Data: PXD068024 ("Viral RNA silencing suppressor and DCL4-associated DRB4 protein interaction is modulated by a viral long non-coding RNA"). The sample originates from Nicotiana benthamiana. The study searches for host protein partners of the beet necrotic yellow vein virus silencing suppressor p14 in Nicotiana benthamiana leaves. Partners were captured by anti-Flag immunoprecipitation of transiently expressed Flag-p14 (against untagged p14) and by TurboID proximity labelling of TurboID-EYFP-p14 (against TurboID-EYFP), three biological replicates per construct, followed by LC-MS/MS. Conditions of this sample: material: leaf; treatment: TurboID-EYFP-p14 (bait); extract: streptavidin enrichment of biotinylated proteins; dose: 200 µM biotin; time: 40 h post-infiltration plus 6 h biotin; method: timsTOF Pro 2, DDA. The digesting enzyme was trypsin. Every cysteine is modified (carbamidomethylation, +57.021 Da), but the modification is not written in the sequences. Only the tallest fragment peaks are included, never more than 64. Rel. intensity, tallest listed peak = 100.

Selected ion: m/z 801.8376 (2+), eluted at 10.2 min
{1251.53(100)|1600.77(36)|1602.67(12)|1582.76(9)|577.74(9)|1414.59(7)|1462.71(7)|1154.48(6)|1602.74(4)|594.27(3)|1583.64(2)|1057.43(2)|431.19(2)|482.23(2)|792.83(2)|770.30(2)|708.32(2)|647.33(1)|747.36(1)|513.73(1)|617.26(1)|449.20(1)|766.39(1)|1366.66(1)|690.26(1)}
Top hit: TSYPPPSM[Oxidation]EDSYGR (prob. 0.90)
Formula: C68H99N17O26S | Calculated monoisotopic mass: 1601.6668 Da | Mass error: -3.8 ppm | Protein match: Extensin isoform X1 (LOC104238241, A0A1U7XV97) | Position in protein: 77-90 | Order not fixed by the main ion series: T1-S2, P6-D10, S11-R14
Peak annotations: b4-H2O (431.19) | b4 (449.20) | y4 (482.23) | y10++ (577.74) | y11-H2O++ (617.26) | precursor-H2O++ (792.83) | y9 (1057.43) | y10 (1154.48) | y11 (1251.53) | y12 (1414.59) | precursor (1602.67)